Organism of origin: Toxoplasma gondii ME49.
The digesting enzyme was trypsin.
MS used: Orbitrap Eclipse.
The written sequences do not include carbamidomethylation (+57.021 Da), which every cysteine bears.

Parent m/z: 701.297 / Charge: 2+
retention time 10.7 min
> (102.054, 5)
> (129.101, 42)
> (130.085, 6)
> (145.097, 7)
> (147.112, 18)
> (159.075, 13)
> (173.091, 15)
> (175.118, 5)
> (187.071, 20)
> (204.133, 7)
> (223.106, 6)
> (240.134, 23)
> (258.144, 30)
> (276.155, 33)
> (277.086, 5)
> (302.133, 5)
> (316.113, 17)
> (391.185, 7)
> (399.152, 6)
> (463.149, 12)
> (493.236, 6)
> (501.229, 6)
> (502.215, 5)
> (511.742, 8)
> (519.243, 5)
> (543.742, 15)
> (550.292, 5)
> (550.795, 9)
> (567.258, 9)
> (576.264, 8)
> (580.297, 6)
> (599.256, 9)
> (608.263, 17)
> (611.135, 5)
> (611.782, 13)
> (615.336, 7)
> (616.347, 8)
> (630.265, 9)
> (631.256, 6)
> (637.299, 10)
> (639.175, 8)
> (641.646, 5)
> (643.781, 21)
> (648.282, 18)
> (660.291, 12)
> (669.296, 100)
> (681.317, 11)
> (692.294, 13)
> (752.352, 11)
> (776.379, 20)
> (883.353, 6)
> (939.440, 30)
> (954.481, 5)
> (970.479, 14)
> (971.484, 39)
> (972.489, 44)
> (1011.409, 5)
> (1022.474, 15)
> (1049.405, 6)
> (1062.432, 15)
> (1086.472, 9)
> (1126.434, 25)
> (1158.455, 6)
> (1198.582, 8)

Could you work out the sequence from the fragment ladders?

Precursor at m/z 701.297 and 2+, hence neutral mass 1400.579 Da.

y ions: C-terminus first, starting mass water plus a proton (19.018):
y1 147.112: +128.094 = K
y2 276.155: +129.043 = E
y3 391.185: +115.030 = D
y4 519.243: +128.058 = Q
y5 648.282: +129.039 = E
y6 776.379: +128.097 = K
y7 939.440: +163.061 = Y
y8 1086.472: +147.032 = M(+15.99)
MH+ minus the last y ion: 315.11 = a gap that fits E + W (order open)

b series, N-terminal end first, starting from the mass of a proton (1.007):
b(n) 187.071: +186.064 = a gap that fits W, or A + D, or E + G (order open)
b(n) 316.113: +129.042 = E
b(n) 463.149: +147.036 = M(+15.99)
b(n) 883.353: +420.204 = an unassigned stretch
b(n) 1011.409: +128.056 = Q
b(n) 1126.434: +115.025 = D
Last b ion to whole peptide (MH+, less water): 257.14 = a gap that fits E + K, or R + T (order open)

What the steps support is {186.064}EM[+15.9949]YKEQDEK; they leave the rest open.

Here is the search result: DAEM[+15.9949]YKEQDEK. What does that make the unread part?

- DA: calculated 186.064, observed 186.064
Whole peptide: calculated 1400.577 Da, measured 1400.579.

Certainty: 99%
Marked peaks: imm E = 102.05; y1-18 = 129.10; y1-17 = 130.09; y1 = 147.11; a2 = 159.08; b2 = 187.07; y2-18 = 258.14; y2 = 276.16; EM[+15.9949] internal = 277.09; b3 = 316.11; y3 = 391.19; b4-64 = 399.15; b4 = 463.15; y4-18 = 501.23; y4-17 = 502.22; y8-64^2+ = 511.74; y4 = 519.24; y8^2+ = 543.74; y9-64^2+ = 576.26; y9-18^2+ = 599.26; y9^2+ = 608.26; y10-64^2+ = 611.78; y5-17 = 631.26; y10^2+ = 643.78; y5 = 648.28; p-64^2+ = 669.30; p-18^2+ = 692.29; y6 = 776.38; b7 = 883.35; y7 = 939.44; b8 = 1011.41; y8-64 = 1022.47; b9-64 = 1062.43; y8 = 1086.47; b9 = 1126.43